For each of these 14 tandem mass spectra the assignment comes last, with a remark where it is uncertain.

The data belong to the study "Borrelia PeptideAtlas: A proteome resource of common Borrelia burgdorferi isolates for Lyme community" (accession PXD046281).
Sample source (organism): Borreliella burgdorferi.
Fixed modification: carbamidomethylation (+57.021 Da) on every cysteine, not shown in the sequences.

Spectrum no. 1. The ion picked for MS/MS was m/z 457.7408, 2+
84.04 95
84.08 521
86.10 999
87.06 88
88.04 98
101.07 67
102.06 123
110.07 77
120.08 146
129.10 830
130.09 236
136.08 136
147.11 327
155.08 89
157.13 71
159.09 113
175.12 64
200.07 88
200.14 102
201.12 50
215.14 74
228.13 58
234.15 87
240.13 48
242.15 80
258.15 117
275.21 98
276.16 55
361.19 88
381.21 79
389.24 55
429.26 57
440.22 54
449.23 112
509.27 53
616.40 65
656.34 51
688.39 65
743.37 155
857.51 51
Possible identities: no confident match

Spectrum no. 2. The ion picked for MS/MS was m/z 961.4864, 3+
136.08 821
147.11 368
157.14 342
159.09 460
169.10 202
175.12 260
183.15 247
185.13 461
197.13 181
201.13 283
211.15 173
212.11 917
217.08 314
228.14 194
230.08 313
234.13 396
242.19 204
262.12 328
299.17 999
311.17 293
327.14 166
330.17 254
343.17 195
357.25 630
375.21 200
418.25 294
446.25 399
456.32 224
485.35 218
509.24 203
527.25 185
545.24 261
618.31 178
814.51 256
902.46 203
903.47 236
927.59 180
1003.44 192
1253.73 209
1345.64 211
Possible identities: unidentified

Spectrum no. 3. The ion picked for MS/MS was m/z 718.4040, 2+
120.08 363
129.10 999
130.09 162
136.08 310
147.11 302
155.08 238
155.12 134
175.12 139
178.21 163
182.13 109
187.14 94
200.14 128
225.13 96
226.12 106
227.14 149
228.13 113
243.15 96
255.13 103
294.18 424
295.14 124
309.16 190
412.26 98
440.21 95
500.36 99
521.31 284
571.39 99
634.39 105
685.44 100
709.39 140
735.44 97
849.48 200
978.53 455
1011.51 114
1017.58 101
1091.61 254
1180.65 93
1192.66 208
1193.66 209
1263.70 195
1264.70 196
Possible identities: no confident match

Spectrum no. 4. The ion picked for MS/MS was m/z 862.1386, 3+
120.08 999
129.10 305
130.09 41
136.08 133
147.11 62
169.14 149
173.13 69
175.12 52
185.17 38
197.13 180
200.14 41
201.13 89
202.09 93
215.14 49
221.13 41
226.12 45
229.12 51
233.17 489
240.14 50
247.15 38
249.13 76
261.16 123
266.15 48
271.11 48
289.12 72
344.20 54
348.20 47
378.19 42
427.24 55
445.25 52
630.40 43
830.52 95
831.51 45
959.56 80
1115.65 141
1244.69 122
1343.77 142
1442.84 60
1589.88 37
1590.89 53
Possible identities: unidentified

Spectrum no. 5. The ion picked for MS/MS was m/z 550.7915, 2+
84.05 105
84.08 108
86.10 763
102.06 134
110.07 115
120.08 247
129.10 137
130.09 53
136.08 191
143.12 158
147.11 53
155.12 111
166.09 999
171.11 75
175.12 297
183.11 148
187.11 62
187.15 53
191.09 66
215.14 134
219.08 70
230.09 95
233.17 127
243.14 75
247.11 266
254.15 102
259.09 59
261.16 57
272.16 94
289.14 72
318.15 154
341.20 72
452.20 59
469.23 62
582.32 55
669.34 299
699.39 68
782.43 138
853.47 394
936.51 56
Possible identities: {"VM(ox)AISLYMR with an M+1 precursor": "99%"}
Ions assigned:
175.12: y1
469.23: y3
582.32: y4
669.34: y5
782.43: y6
853.47: y7
247.11: b2
318.15: b3
289.14: y2-NH3
452.20: y3-NH3
936.51: y8-CH4SO
183.11: b2-CH4SO
254.15: b3-CH4SO
191.09: internal M(ox)A-CO
219.08: internal M(ox)A
272.16: internal AIS
86.10: imm(L/I)
136.08: imm(Y)

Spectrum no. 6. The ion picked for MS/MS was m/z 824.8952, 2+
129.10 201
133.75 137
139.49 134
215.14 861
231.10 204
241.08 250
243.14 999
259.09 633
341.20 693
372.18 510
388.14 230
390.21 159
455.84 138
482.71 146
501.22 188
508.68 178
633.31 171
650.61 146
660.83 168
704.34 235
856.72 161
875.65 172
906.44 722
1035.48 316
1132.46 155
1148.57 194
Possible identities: no reliable match

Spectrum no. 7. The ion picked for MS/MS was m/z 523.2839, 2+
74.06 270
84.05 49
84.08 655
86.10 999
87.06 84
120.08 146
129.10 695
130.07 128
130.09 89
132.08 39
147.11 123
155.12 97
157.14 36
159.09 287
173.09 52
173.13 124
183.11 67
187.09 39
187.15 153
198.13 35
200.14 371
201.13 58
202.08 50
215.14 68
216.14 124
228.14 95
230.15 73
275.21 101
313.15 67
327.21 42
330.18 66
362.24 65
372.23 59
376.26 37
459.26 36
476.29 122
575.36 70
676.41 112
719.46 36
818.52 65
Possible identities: none found

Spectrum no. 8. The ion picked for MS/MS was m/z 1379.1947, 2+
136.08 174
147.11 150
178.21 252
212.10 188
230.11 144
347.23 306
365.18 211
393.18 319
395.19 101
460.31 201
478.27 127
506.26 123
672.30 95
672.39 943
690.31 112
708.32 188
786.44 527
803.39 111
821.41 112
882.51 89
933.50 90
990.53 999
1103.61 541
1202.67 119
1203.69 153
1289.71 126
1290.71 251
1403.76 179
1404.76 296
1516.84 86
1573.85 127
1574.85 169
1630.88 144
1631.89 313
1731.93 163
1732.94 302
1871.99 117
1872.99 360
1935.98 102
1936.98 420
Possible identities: {"GTAYISDIGM(ox)TGGLNSVIGFNPDISLK with an M+1 precursor": "99%"}
Ions assigned:
147.11: y1
347.23: y3
460.31: y4
672.39: y6
786.44: y7
933.50: y8
990.53: y9
1103.61: y10
1202.67: y11
1289.71: y12
1403.76: y13
1516.84: y14
1573.85: y15
1630.88: y16
1731.93: y17
1935.98: y19
230.11: b3
393.18: b4
506.26: b5
708.32: b7
821.41: b8
1871.99: y19-CH4SO
212.10: b3-H2O
690.31: b7-H2O
803.39: b8-H2O
365.18: a4
478.27: a5
136.08: imm(Y)
1203.69: y11 isotope
1290.71: y12 isotope
1404.76: y13 isotope
1574.85: y15 isotope
1631.89: y16 isotope
1732.94: y17 isotope
1872.99: y19-CH4SO isotope
1936.98: y19 isotope

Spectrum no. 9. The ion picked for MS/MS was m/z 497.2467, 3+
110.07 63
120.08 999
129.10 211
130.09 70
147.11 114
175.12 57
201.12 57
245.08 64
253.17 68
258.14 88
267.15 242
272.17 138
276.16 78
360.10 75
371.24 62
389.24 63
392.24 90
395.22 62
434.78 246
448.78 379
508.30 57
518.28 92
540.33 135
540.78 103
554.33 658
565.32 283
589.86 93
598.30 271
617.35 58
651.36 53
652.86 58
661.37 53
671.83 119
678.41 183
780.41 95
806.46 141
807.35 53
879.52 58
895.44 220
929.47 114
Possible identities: {"FFN(deam)GKDYVEIEK": "99%"}
Ions assigned:
147.11: y1
276.16: y2
389.24: y3
518.28: y4
617.35: y5
780.41: y6
895.44: y7
540.78: y9(2+)
598.30: y10(2+)
671.83: y11(2+)
129.10: y1-H2O
130.09: y1-NH3
258.14: y2-H2O
267.15: a2
120.08: imm(F)

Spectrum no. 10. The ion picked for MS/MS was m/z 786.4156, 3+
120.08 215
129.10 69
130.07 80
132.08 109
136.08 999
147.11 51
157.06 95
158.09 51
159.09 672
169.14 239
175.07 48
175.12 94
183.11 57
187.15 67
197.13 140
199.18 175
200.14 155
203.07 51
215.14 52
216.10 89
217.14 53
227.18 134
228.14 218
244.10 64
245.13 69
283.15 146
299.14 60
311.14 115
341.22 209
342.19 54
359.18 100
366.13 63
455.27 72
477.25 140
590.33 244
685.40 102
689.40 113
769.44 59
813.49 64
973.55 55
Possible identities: none found

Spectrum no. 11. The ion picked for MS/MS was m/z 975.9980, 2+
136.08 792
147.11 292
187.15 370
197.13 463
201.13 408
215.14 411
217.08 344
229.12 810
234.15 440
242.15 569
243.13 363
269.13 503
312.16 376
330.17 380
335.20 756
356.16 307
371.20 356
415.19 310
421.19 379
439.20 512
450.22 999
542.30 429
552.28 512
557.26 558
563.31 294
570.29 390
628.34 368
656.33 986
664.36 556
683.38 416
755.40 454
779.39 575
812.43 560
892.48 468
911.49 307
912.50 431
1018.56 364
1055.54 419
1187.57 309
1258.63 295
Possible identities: none found

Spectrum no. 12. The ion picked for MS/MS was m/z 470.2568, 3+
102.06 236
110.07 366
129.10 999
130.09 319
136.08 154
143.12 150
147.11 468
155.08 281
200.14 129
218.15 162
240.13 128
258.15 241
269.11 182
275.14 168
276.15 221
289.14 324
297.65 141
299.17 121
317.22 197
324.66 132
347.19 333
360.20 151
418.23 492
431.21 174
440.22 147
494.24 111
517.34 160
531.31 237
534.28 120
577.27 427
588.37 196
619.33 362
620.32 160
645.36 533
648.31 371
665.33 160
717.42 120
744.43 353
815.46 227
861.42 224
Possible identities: unidentified

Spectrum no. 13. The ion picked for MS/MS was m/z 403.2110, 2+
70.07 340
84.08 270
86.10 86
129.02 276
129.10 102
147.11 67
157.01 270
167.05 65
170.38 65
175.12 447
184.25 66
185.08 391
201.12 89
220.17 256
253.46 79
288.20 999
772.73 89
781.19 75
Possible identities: {"LSDSN(deam)IR": "80%", "LSDSNIR with an M+1 precursor": "10%"}
Ions assigned, assuming the first:
175.12: y1
288.20: y2
201.12: b2
86.10: imm(L/I)

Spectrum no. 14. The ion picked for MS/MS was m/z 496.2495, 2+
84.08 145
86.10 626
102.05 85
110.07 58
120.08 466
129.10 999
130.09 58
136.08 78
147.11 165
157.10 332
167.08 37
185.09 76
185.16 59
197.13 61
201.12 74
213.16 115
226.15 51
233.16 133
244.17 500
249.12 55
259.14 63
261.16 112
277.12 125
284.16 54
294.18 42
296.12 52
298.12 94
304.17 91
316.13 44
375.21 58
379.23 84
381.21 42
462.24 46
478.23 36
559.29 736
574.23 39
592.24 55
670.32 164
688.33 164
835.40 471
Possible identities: {"(ac)-IFEPSMPK with an M+1 precursor": "90%"}
Ions assigned:
147.11: y1
244.17: y2
375.21: y3
462.24: y4
559.29: y5
688.33: y6
835.40: y7
129.10: y1-H2O
130.09: y1-NH3
226.15: y2-H2O
670.32: y6-H2O
157.10: internal PS-CO
167.08: internal PS-H2O
185.09: internal PS
249.12: internal FE-CO
277.12: internal FE
298.12: internal PSM-H2O
316.13: internal PSM
84.08: imm(K-NH3)
86.10: imm(L/I)
102.05: imm(E)
120.08: imm(F)